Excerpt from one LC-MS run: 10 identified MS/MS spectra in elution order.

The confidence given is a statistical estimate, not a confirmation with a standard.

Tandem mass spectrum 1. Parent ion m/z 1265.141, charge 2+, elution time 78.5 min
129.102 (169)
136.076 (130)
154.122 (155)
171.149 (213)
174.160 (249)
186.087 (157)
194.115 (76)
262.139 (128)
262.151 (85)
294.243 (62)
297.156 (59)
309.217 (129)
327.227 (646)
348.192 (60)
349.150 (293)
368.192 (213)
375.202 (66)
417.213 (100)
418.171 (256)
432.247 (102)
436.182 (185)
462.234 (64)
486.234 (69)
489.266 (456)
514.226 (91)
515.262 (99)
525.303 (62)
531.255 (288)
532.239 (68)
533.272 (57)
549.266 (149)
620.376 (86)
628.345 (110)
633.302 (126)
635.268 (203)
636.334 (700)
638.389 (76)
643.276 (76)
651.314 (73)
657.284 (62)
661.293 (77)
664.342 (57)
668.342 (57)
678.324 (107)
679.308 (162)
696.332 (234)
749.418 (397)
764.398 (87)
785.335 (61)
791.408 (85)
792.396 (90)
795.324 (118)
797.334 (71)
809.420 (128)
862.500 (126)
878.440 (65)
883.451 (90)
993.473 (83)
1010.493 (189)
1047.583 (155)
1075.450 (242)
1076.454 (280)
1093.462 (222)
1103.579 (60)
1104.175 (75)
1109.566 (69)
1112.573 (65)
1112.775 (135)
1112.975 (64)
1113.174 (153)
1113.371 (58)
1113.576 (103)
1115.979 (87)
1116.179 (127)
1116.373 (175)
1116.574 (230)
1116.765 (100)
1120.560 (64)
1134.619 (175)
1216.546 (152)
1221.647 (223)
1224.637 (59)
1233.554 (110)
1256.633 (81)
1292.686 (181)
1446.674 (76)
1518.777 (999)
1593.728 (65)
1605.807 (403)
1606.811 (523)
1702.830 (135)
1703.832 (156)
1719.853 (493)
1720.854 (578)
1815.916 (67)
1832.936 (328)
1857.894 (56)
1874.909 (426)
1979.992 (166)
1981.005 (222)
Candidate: NAYSLFLNSPEASSGQIIFGGIDK picked at isotope +1
Chance of being right: 0.99
Other contenders: none in contention
PTMs: none; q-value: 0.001; Measured neutral mass: 2528.267 Da (M+1 peak)
Fragment assignments: y(1)-H2O = 129.10 | Y immonium = 136.08 | b(2) = 186.09 | y(2) = 262.14 | internal SLF = 348.19 | b(3) = 349.15 | internal FLN = 375.20 | b(4)-H2O = 418.17 | y(4) = 432.25 | b(4) = 436.18 | internal FLNS = 462.23 | y(5) = 489.27 | b(5)-H2O = 531.26 | b(5)-NH3 = 532.24 | b(5) = 549.27 | y(6) = 636.33 | a(6) = 668.34 | b(6)-H2O = 678.32 | b(6)-NH3 = 679.31 | b(6) = 696.33 | y(7) = 749.42 | b(7)-H2O = 791.41 | b(7)-NH3 = 792.40 | b(7) = 809.42 | y(8) = 862.50 | b(9)-NH3 = 993.47 | b(9) = 1010.49 | y(10) = 1047.58 | y(11) = 1134.62 | y(12) = 1221.65 | y(13) = 1292.69 | y(15) = 1518.78 | y(16) = 1605.81 | y(16) iso1 = 1606.81 | y(17)-NH3 = 1702.83 | y(17)-NH3 iso1 = 1703.83 | y(17) = 1719.85 | y(17) iso1 = 1720.85 | y(18)-NH3 = 1815.92 | y(18) = 1832.94 | y(19) = 1979.99 | y(19) iso1 = 1981.01

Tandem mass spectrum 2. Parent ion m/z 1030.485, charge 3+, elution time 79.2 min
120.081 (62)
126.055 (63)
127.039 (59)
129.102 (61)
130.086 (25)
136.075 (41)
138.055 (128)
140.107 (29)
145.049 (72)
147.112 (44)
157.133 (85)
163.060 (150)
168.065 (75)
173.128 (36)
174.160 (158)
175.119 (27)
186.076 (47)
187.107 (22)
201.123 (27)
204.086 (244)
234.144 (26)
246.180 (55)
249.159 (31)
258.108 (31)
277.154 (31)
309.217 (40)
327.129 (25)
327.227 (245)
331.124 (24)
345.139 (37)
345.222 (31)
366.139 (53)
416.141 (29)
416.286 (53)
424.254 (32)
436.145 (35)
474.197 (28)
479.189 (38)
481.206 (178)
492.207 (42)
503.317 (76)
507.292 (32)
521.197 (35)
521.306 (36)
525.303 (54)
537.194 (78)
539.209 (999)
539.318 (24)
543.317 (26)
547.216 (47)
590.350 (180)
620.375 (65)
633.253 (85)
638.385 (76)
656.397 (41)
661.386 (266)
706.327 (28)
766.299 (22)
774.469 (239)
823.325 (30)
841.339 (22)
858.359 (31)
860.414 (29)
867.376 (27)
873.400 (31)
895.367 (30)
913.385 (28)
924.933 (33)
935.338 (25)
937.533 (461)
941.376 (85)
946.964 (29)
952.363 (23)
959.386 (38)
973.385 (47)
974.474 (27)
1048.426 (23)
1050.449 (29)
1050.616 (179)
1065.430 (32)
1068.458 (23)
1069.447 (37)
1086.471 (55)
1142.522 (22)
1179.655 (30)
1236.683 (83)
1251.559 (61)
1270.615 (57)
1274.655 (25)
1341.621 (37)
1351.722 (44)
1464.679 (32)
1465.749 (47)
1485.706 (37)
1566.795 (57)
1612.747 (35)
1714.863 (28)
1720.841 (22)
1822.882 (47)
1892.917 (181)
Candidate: SSTSFSNFDIGGSSFTNN(deam)GEIYLASSGLVK picked at isotope +2
Chance of being right: 0.85
Other contenders: other 0.15
PTMs: deamidation on N18; Measured neutral mass: 3088.433 Da (M+2 peak)
Fragment assignments: F immonium = 120.08 | y(1)-H2O = 129.10 | y(1)-NH3 = 130.09 | Y immonium = 136.08 | y(1) = 147.11 | y(2) = 246.18 | b(3)-H2O = 258.11 | internal TNN(deam) = 331.12 | b(4)-H2O = 345.14 | internal NN(deam)GE = 416.14 | y(4) = 416.29 | b(5)-H2O = 492.21 | y(5) = 503.32 | y(6) = 590.35 | y(7) = 661.39 | y(8) = 774.47 | b(8)-NH3 = 841.34 | b(8) = 858.36 | y(9) = 937.53 | b(9) = 973.39 | y(10) = 1050.62 | b(10)-H2O = 1068.46 | b(10)-NH3 = 1069.45 | b(10) = 1086.47 | y(11) = 1179.66 | y(12) = 1236.68 | y(14) = 1465.75 | y(15) = 1566.80

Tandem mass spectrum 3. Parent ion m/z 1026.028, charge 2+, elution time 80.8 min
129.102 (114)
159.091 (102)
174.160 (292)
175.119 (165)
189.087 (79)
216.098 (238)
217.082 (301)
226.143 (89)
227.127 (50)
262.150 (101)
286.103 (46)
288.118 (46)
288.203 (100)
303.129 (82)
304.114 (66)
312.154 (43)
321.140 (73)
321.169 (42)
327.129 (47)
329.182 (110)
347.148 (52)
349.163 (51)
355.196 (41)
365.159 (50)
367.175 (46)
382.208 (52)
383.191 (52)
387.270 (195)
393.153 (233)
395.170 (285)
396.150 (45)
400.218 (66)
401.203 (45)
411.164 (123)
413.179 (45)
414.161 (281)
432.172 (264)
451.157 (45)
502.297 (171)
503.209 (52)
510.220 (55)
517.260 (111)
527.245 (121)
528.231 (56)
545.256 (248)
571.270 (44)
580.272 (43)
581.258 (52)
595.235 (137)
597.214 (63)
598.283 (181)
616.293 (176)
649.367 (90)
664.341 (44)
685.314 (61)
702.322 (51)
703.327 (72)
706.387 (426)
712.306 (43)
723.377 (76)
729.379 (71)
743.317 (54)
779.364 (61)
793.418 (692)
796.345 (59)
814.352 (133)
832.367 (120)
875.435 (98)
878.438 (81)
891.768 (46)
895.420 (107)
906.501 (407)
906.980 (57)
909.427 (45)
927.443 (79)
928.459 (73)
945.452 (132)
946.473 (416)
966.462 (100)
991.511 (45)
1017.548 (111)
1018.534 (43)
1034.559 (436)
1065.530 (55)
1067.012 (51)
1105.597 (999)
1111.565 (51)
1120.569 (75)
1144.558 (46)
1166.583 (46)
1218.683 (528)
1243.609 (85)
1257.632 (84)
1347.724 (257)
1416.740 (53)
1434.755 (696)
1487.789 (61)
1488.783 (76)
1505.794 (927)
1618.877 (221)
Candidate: SESQIASEIAQLSGFDVIR picked at isotope +1
Chance of being right: 0.99
Other contenders: none in contention
PTMs: none; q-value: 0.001; Measured neutral mass: 2050.041 Da (M+1 peak)
Fragment assignments: y(1) = 175.12 | a(2) = 189.09 | internal SQ = 216.10 | b(2) = 217.08 | b(3)-H2O = 286.10 | internal ASE = 288.12 | y(2) = 288.20 | b(3) = 304.11 | internal SQI = 329.18 | y(3) = 387.27 | internal SQIA = 400.22 | internal IASE = 401.20 | b(4)-H2O = 414.16 | b(4) = 432.17 | y(4) = 502.30 | a(5) = 517.26 | b(5)-H2O = 527.25 | b(5)-NH3 = 528.23 | b(5) = 545.26 | b(6)-H2O = 598.28 | b(6) = 616.29 | y(5) = 649.37 | b(7)-H2O = 685.31 | b(7) = 703.33 | y(6) = 706.39 | y(7) = 793.42 | b(8)-H2O = 814.35 | b(8) = 832.37 | y(8) = 906.50 | b(9)-H2O = 927.44 | b(9) = 945.45 | y(9) = 1034.56 | y(10) = 1105.60 | y(11) = 1218.68 | b(12) = 1257.63 | y(12) = 1347.72 | y(13)-H2O = 1416.74 | y(13) = 1434.76 | y(14)-H2O = 1487.79 | y(14)-H2O iso1 = 1488.78 | y(14) = 1505.79 | y(15) = 1618.88

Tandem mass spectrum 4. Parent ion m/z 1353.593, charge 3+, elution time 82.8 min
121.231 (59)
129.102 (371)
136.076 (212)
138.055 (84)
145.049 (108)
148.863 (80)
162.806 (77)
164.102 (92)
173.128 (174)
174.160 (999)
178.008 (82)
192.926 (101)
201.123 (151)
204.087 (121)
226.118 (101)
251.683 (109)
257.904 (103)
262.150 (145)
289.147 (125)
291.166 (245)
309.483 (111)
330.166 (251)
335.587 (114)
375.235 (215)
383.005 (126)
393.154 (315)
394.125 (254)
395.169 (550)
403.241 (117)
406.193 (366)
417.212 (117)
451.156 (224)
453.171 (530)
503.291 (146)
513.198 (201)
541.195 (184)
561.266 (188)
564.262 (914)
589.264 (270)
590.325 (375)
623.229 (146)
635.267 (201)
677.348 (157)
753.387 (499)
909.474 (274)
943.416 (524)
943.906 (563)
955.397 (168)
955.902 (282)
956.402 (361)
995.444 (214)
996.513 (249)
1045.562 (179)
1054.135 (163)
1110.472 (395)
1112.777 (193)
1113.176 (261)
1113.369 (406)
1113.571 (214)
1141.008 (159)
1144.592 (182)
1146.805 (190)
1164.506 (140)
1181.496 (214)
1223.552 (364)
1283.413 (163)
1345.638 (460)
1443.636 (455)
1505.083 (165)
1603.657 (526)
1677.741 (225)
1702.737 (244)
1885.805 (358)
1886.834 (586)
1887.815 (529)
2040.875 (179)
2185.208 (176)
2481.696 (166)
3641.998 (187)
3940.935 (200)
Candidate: SLEC(cam)VVADDVDKEDYGDLFGQVC(cam)GYIDC(cam)SAISADGSK picked at isotope +1
Chance of being right: 0.90
Other contenders: none in contention
PTMs: carbamidomethylation on C4, carbamidomethylation on C23 and carbamidomethylation on C28; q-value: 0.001; Measured neutral mass: 4057.757 Da (M+1 peak)
Fragment assignments: y(1)-H2O = 129.10 | Y immonium = 136.08 | a(2) = 173.13 | b(2) = 201.12 | y(3) = 291.17 | b(3) = 330.17 | y(4) = 406.19 | a(5) = 561.27 | y(6) = 564.26 | b(5) = 589.26 | y(7) = 677.35 | b(17)^2 = 955.90 | b(17)^2 iso1 = 956.40 | y(10) = 995.44 | y(11) = 1110.47 | y(12) = 1223.55 | y(14) = 1443.64 | y(15) = 1603.66 | y(16) = 1702.74 | y(18) = 1887.82

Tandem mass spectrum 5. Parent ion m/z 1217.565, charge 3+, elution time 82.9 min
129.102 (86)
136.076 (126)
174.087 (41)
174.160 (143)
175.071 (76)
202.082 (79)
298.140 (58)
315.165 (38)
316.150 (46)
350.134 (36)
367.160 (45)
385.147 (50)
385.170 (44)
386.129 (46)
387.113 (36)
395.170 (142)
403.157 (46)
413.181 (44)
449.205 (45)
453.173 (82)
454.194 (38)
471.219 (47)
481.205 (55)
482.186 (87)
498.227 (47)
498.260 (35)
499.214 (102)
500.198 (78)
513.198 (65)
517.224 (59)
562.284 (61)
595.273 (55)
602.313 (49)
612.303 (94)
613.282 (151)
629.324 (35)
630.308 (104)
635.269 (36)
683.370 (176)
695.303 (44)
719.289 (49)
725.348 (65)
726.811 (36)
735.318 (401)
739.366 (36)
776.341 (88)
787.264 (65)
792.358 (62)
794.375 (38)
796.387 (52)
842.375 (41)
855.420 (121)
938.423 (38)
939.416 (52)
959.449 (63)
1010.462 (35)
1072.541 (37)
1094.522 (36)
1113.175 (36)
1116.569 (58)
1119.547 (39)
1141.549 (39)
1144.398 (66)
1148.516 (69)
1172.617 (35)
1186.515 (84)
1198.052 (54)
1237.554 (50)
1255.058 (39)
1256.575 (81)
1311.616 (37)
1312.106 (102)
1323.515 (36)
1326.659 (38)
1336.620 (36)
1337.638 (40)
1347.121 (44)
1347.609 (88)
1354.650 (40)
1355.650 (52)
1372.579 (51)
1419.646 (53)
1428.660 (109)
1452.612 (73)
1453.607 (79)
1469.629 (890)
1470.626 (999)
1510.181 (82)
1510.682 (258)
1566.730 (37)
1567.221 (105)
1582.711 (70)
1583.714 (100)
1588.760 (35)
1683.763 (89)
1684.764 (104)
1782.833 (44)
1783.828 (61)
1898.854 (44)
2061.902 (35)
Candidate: NSN(deam)SLIYYALDVYAYDVTIPGEGC(cam)NGDGTSYKK picked at isotope +2
Chance of being right: 0.90
Other contenders: none in contention
PTMs: deamidation on N3 and carbamidomethylation on C24; Measured neutral mass: 3649.673 Da (M+2 peak)
Fragment assignments: y(1)-H2O = 129.10 | Y immonium = 136.08 | a(2) = 174.09 | b(2) = 202.08 | internal N(deam)SL-H2O = 298.14 | internal N(deam)SL = 316.15 | internal AYD = 350.13 | b(4)-H2O = 386.13 | b(4)-NH3 = 387.11 | internal DVYA = 449.21 | b(5)-H2O = 499.21 | b(5)-NH3 = 500.20 | internal YAYD = 513.20 | b(5) = 517.22 | a(6) = 602.31 | b(6)-H2O = 612.30 | b(6)-NH3 = 613.28 | b(6) = 630.31 | y(6) = 683.37 | y(14)-NH3^2 = 726.81 | y(14)^2 = 735.32 | b(7)-NH3 = 776.34 | y(8) = 855.42 | b(8)-H2O = 938.42 | b(8)-NH3 = 939.42 | y(11) = 1186.52 | y(23)^2 = 1255.06 | a(12) = 1326.66 | y(25)^2 = 1347.12 | b(12) = 1354.65 | b(12) iso1 = 1355.65 | y(13) = 1372.58 | y(26)-H2O^2 = 1419.65 | y(26)^2 = 1428.66 | y(14)-NH3 = 1452.61 | y(14)-NH3 iso1 = 1453.61 | y(14) = 1469.63 | y(14) iso1 = 1470.63 | y(27)^2 = 1510.18 | y(27)^2 iso1 = 1510.68 | y(28)^2 = 1566.73 | y(28)^2 iso1 = 1567.22 | y(15) = 1582.71 | y(15) iso1 = 1583.71 | b(14) = 1588.76 | y(16) = 1683.76 | y(16) iso1 = 1684.76 | y(17) = 1782.83 | y(17) iso1 = 1783.83

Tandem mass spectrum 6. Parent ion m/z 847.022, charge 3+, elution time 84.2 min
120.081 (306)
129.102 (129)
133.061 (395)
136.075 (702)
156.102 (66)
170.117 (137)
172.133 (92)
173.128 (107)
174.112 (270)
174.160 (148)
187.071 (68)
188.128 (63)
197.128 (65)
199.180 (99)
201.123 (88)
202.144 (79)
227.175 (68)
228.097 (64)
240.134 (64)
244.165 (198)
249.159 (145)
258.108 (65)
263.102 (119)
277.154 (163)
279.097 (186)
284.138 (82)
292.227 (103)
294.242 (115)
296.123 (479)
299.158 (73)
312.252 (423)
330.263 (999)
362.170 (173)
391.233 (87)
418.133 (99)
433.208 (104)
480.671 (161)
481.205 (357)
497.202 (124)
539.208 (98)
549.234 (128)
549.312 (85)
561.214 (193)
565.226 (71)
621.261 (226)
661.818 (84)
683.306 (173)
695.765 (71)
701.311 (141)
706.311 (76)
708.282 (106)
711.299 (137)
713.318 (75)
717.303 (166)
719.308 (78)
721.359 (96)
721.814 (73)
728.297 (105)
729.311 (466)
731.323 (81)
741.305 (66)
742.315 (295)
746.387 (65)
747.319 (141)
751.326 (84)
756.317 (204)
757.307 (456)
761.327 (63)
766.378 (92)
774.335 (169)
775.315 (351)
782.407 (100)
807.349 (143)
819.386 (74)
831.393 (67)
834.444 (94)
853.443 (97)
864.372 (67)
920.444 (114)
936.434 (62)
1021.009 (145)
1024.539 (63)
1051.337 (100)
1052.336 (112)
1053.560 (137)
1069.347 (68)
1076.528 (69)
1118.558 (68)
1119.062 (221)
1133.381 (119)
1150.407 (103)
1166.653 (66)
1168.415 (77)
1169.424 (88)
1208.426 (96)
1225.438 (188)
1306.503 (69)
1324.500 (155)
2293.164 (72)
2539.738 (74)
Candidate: FN(deam)GNSDDGC(cam)TVGVTSGEADFVLYN
Chance of being right: 0.85
Other contenders: other 0.15
PTMs: deamidation on N2 and carbamidomethylation on C9; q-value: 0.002; Measured neutral mass: 2538.044 Da
Fragment assignments: F immonium = 120.08 | y(1) = 133.06 | Y immonium = 136.08 | internal GEA = 258.11 | b(2) = 263.10 | y(2)-NH3 = 279.10 | y(2) = 296.12 | internal DFV = 362.17 | internal ADFV = 433.21 | b(10)-H2O = 1051.34 | b(10)-H2O iso1 = 1052.34 | b(10) = 1069.35 | b(11)-H2O = 1150.41 | b(11) = 1168.42 | b(11) iso1 = 1169.42 | b(12) = 1225.44 | b(13)-H2O = 1306.50 | b(13) = 1324.50

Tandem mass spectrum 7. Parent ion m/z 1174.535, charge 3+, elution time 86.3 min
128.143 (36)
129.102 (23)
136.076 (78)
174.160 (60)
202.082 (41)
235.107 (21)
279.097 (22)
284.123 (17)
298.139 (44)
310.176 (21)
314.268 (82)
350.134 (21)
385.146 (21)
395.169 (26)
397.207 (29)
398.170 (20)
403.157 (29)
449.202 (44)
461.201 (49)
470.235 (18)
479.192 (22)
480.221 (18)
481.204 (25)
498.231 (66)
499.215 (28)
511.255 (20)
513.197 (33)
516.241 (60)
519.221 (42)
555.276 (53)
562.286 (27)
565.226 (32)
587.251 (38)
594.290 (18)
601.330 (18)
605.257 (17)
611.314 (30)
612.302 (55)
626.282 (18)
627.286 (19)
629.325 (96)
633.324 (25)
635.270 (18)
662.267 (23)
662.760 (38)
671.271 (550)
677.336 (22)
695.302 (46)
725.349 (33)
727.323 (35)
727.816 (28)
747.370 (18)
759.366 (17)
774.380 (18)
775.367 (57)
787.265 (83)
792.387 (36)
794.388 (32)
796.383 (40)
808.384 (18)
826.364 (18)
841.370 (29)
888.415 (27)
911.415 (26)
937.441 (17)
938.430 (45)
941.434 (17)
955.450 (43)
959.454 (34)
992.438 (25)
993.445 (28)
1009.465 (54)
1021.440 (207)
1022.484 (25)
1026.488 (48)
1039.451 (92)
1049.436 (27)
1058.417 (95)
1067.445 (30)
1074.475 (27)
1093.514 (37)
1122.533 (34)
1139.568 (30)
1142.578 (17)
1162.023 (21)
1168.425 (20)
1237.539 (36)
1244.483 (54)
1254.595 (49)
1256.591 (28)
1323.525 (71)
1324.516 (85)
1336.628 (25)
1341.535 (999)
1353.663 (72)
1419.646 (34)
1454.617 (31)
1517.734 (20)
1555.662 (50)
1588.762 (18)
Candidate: NSNSLIYYALDVYAYDVTIPGEGC(cam)NGDGTSYK picked at isotope +2
Chance of being right: 0.99
Other contenders: none in contention
PTMs: carbamidomethylation on C24; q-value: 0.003; Measured neutral mass: 3520.583 Da (M+2 peak)
Fragment assignments: y(1)-H2O = 129.10 | Y immonium = 136.08 | b(2) = 202.08 | internal YA = 235.11 | internal YD = 279.10 | internal PGE = 284.12 | y(2) = 310.18 | internal AYD = 350.13 | b(4)-H2O = 385.15 | y(3) = 397.21 | internal YYA = 398.17 | b(4) = 403.16 | internal DVYA = 449.20 | b(5)-H2O = 498.23 | b(5)-NH3 = 499.22 | internal IYYA = 511.26 | internal YAYD = 513.20 | b(5) = 516.24 | y(5) = 555.28 | a(6) = 601.33 | b(6)-H2O = 611.31 | b(6)-NH3 = 612.30 | b(6) = 629.33 | y(13)-H2O^2 = 662.27 | y(13)-NH3^2 = 662.76 | y(13)^2 = 671.27 | y(7) = 727.32 | y(14)^2 = 727.82 | b(7)-H2O = 774.38 | b(7)-NH3 = 775.37 | b(7) = 792.39 | y(8) = 841.37 | b(8)-H2O = 937.44 | b(8)-NH3 = 938.43 | b(8) = 955.45 | b(9)-NH3 = 1009.47 | b(9) = 1026.49 | y(10) = 1058.42 | b(10) = 1139.57 | y(12) = 1244.48 | b(11) = 1254.60 | y(13)-H2O = 1323.53 | y(13)-NH3 = 1324.52 | b(12)-NH3 = 1336.63 | y(13) = 1341.54 | b(12) = 1353.66 | y(14) = 1454.62 | y(15) = 1555.66

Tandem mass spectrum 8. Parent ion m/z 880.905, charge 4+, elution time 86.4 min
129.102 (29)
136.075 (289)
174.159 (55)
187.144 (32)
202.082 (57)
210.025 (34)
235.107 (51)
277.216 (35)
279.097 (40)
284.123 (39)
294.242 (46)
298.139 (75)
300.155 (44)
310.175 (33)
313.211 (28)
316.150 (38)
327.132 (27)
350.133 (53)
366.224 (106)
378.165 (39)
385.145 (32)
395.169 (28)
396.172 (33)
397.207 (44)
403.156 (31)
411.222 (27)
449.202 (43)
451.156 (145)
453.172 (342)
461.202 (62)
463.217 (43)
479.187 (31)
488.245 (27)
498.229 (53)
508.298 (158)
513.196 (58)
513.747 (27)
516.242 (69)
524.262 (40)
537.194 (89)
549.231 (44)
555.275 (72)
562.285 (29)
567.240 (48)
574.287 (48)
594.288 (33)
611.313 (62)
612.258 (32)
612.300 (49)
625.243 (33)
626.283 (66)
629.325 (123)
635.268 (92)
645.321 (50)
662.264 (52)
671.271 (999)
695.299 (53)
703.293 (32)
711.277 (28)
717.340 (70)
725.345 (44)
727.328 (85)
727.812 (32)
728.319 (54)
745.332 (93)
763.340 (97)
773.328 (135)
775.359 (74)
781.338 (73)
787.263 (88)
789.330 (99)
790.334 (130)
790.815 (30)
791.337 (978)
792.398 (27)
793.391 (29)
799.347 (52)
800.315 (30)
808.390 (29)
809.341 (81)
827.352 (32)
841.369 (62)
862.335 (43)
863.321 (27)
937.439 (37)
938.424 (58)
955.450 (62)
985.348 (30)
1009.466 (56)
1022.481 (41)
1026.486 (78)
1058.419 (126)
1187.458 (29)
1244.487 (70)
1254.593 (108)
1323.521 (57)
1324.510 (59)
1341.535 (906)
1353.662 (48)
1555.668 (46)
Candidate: NSNSLIYYALDVYAYDVTIPGEGC(cam)NGDGTSYK picked at isotope +1
Chance of being right: 0.99
Other contenders: none in contention
PTMs: carbamidomethylation on C24; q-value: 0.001; Measured neutral mass: 3519.591 Da (M+1 peak)
Fragment assignments: y(1)-H2O = 129.10 | Y immonium = 136.08 | b(2) = 202.08 | internal YA = 235.11 | internal YD = 279.10 | internal PGE = 284.12 | internal DVT-H2O = 298.14 | internal ALD = 300.16 | y(2) = 310.18 | internal DVT = 316.15 | internal YY = 327.13 | internal AYD = 350.13 | internal DVY = 378.17 | b(4)-H2O = 385.15 | y(3) = 397.21 | b(4) = 403.16 | internal DVYA = 449.20 | internal YALD = 463.22 | a(5) = 488.25 | b(5)-H2O = 498.23 | internal YAYD = 513.20 | b(5) = 516.24 | y(5) = 555.28 | b(6)-H2O = 611.31 | b(6)-NH3 = 612.30 | b(6) = 629.33 | y(13)-H2O^2 = 662.26 | y(13)^2 = 671.27 | y(7) = 727.33 | y(14)^2 = 727.81 | y(14)^2 iso1 = 728.32 | b(7)-NH3 = 775.36 | y(8) = 841.37 | b(8)-H2O = 937.44 | b(8)-NH3 = 938.42 | b(8) = 955.45 | b(9)-NH3 = 1009.47 | b(9) = 1026.49 | y(10) = 1058.42 | y(11) = 1187.46 | y(12) = 1244.49 | b(11) = 1254.59 | y(13)-H2O = 1323.52 | y(13)-NH3 = 1324.51 | y(13) = 1341.54 | b(12) = 1353.66 | y(15) = 1555.67

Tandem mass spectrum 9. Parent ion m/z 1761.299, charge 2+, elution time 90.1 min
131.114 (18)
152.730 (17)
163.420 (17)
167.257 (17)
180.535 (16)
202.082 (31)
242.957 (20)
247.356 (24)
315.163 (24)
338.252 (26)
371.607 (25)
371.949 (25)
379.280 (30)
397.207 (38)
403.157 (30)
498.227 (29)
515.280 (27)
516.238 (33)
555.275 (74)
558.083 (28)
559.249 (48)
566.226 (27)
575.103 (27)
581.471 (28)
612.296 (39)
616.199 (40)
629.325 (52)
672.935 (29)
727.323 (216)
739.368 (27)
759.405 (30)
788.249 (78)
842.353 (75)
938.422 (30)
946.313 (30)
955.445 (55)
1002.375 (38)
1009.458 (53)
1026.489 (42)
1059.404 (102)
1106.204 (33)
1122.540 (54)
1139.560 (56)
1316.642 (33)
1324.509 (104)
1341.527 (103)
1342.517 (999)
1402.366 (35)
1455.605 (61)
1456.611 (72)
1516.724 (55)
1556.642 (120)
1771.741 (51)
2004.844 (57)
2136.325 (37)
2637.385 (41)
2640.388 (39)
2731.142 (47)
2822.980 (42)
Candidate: NSNSLIYYALDVYAYDVTIPGEGC(cam)N(deam)GDGTSYK picked at isotope +1
Chance of being right: 0.90
Other contenders: none in contention
PTMs: carbamidomethylation on C24 and deamidation on N25; Measured neutral mass: 3520.583 Da (M+1 peak)
Fragment assignments: b(2) = 202.08 | internal NSL = 315.16 | y(3) = 397.21 | b(4) = 403.16 | b(5)-H2O = 498.23 | b(5) = 516.24 | y(5) = 555.28 | b(6)-NH3 = 612.30 | internal PGEGC(cam)N(deam) = 616.20 | b(6) = 629.33 | y(7) = 727.32 | y(8) = 842.35 | b(8)-NH3 = 938.42 | b(8) = 955.45 | y(9) = 1002.38 | b(9)-NH3 = 1009.46 | b(9) = 1026.49 | y(10) = 1059.40 | b(10)-NH3 = 1122.54 | b(10) = 1139.56 | y(13)-H2O = 1324.51 | y(13) = 1342.52 | y(14) = 1455.61 | y(14) iso1 = 1456.61 | b(13) = 1516.72 | y(15) = 1556.64 | y(19) = 2004.84

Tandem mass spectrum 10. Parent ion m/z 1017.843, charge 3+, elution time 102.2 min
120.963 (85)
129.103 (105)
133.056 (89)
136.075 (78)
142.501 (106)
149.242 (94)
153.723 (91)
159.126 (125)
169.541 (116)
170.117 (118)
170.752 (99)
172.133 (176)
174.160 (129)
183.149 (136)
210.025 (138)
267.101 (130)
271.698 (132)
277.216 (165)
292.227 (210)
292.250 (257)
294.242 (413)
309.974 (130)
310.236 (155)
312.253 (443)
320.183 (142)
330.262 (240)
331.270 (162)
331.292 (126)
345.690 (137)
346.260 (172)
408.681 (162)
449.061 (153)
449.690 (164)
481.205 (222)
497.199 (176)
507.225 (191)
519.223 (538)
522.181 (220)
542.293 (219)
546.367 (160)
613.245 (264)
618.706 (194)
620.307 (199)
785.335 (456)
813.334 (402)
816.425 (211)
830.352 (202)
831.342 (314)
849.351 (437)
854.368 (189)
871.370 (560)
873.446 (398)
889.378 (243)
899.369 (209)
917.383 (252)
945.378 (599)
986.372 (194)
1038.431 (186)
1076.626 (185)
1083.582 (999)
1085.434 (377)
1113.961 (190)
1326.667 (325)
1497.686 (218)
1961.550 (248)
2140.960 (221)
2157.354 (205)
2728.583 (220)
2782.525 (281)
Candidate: YGGN(deam)EYSDVVIGIELLNEPLGPVLNMDK picked at isotope +2
Chance of being right: 0.90
Other contenders: none in contention
PTMs: deamidation on N4; Measured neutral mass: 3050.507 Da (M+2 peak)
Fragment assignments: y(1)-H2O = 129.10 | Y immonium = 136.08 | y(4) = 507.23 | b(5) = 522.18 | y(10)^2 = 542.29 | y(5) = 620.31 | y(7) = 816.43 | y(8) = 873.45 | b(9) = 986.37 | y(10) = 1083.58 | b(10) = 1085.43 | y(12) = 1326.67

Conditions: The sample analysed here came from Candida albicans. Recorded for this sample: strain: SC5314; material: biofilm-derived extracellular vesicles; medium: RPMI 1640 with HEPES; time: 48 h biofilm growth. The protein sample was treated with trypsin for digestion. Instrument of acquisition: Q Exactive HF.